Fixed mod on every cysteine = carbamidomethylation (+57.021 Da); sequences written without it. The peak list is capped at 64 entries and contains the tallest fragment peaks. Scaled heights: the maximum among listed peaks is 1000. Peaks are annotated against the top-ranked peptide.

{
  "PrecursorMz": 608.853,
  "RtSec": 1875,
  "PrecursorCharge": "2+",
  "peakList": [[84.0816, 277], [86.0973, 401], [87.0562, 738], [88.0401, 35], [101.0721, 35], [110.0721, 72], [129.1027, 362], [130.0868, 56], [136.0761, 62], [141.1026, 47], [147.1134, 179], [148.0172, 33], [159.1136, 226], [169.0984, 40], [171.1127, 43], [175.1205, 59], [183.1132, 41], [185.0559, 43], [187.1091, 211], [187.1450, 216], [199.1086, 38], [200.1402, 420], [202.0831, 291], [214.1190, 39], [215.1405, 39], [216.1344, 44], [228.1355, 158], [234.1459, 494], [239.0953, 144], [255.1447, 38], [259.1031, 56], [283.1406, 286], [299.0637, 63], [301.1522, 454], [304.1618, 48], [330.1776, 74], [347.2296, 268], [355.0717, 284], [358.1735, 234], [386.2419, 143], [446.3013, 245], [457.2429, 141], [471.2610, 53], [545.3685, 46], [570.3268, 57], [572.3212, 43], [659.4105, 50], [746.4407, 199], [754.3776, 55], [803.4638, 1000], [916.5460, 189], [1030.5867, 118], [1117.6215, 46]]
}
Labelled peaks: y8 803.4638; Imm-N 87.0562; y2 234.1459; b3 301.1522; internal NL-CO 200.1402; Imm-L/I 86.0973; y1-H2O 129.1027; internal SN 202.0831; b3-H2O 283.1406; Imm-K-NH3 84.0816; y3 347.2296; y4 446.3013; internal GSNV 358.1735; a2 159.1136; b2 187.1091; y7 746.4407; y9 916.5460; y1 147.1134; internal NL 228.1355; y10 1030.5867; internal GSN 259.1031; y1-NH3 130.0868; b8-NH3 754.3776; b5 471.2610; y6 659.4105; y5 545.3685; y11 1117.6215; y2-H2O 216.1344; internal LG 171.1127; b2-H2O 169.0984; internal NV 214.1190
Ranking:
1. VSNLGSNVVISK - 99%
PTMs: none
Molecular formula: C52H93N15O18
Intensity explained: 81%
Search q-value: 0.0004
Taxon: Dictyostelium discoideum
Residues the ladder does not order: none

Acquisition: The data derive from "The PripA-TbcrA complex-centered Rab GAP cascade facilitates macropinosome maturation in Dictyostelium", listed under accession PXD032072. This one is from Dictyostelium discoideum. The study identifies the PripA-TbcrA complex acting as a Rab GAP cascade during macropinosome maturation in Dictyostelium. Proteins bound to PripA-GFP were pulled down with anti-GFP beads, separated by SDS-PAGE, and each lane was cut into three slices for LC-MS/MS. Cleaved with trypsin. Instrument: Q Exactive (fragmentation by HCD).